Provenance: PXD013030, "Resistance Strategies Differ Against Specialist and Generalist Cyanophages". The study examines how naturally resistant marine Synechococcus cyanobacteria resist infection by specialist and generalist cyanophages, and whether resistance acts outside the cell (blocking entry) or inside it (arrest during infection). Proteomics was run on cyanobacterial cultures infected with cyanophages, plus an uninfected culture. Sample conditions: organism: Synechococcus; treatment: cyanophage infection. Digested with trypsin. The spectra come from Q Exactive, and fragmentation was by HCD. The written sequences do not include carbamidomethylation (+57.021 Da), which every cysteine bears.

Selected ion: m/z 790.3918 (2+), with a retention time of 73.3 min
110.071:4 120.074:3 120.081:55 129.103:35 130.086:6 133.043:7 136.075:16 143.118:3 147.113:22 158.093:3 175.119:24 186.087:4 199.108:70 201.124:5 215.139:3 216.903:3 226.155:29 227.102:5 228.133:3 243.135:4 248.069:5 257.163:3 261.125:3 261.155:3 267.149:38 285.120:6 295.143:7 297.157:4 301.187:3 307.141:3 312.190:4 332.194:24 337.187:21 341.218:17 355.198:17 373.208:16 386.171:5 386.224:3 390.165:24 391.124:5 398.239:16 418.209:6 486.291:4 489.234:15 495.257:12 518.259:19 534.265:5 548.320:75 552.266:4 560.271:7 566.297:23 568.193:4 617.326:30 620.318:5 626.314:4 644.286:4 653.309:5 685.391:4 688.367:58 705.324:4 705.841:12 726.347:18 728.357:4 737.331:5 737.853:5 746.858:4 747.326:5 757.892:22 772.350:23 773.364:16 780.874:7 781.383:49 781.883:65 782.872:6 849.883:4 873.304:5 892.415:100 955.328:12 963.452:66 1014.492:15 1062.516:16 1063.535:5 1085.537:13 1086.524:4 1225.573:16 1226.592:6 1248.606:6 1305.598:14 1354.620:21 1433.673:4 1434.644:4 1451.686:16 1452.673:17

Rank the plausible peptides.
KPEYVAPGGN[+0.9840]AYGQK (confidence 95%)

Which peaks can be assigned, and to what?
129.103 y1-H2O
130.086 y1-NH3
136.075 imm(Y)
147.113 y1
158.093 GQ-CO internal
186.087 GQ internal
199.108 PE-CO internal
226.155 b2
227.102 PE internal
257.163 y2-H2O
332.194 y3
337.187 b3-H2O
355.198 b3
390.165 PEY internal
489.234 PEYV internal
495.257 y4
518.259 b4
534.265 b11-H2O 2+
560.271 PEYVA internal
566.297 y5
617.326 b5
653.309 b13 2+
688.367 b6
726.347 y14 2+
781.383 prec-H2O 2+
781.883 prec-NH3 2+
892.415 y9
963.452 y10
1014.492 b10
1062.516 y11
1085.537 b11
1225.573 y12
1248.606 b12
1305.598 b13
1354.620 y13
1433.673 b14
1434.644 y14-NH3
1451.686 y14

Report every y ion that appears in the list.
y1, y3, y4, y5, y9, y10, y11, y12, y13 and y14.

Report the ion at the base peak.
m/z 892.415 is y9: the last 9 residues (PGGNAYGQK), charge 1+.

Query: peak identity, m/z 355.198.
m/z 355.198 corresponds to b3, i.e. the first 3 residues (KPE), charge 1+.

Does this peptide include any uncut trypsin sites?
Zero.